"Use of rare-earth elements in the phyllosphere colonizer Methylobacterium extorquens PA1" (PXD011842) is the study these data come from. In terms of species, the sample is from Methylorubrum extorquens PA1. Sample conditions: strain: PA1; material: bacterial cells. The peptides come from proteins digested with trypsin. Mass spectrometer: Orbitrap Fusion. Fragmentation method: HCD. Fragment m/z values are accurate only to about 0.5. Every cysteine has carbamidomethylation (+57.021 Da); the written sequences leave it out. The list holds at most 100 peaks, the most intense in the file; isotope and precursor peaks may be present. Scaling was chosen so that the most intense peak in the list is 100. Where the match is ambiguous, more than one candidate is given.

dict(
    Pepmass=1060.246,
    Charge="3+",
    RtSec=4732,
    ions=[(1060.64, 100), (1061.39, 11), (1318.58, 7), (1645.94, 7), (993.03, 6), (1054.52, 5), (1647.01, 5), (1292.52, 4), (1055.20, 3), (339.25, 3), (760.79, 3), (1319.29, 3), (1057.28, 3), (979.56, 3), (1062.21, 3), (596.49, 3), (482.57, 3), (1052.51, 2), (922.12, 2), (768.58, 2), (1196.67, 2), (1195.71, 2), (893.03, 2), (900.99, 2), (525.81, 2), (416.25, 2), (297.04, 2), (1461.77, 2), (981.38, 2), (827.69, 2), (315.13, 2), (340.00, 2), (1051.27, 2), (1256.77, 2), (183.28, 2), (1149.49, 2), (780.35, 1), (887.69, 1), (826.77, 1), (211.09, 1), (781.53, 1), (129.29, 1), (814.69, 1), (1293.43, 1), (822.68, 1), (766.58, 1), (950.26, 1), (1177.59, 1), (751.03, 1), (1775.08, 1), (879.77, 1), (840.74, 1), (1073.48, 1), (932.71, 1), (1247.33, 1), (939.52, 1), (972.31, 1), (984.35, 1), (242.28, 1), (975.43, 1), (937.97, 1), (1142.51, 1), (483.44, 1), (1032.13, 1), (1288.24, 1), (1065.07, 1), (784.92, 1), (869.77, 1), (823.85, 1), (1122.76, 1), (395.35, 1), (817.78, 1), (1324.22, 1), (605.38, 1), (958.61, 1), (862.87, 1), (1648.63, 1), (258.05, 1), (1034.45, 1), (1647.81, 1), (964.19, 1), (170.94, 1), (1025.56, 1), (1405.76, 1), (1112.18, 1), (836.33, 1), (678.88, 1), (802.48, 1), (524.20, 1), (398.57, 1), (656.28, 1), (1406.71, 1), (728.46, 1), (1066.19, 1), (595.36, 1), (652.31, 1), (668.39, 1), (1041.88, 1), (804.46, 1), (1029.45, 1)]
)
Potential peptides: {"(fo)-AASGTKPNALQQPLKPSPELAAIVGDNPLPR": "very likely, 85%"}
Modifications: formylation on the N-terminus; Elemental formula: C140H232N40O44; Calculated mass: 3177.7146 Da; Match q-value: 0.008; Source protein: DM2 domain-containing protein (BK022_22630, A0A1S1P1F2); Observed mass: 3177.716 Da
Peak annotations: 258.05 b(3) | 315.13 b(4) | 416.25 b(5) | 482.57 y(4) | 483.44 y(4) M+1 | 596.49 y(5) | 768.58 y(7) | 887.69 y(17)++ | 922.12 y(26)+++ | 939.52 b(10) | 993.03 y(19)++ | 1029.45 b(20)++ | 1054.52 parent-H2O+++ | 1122.76 y(11) | 1195.71 b(12) | 1292.52 b(26)++ | 1318.58 y(25)++ | 1405.76 b(14) | 1406.71 b(14) M+1 | 1645.94 y(16) | 1647.01 y(16) M+1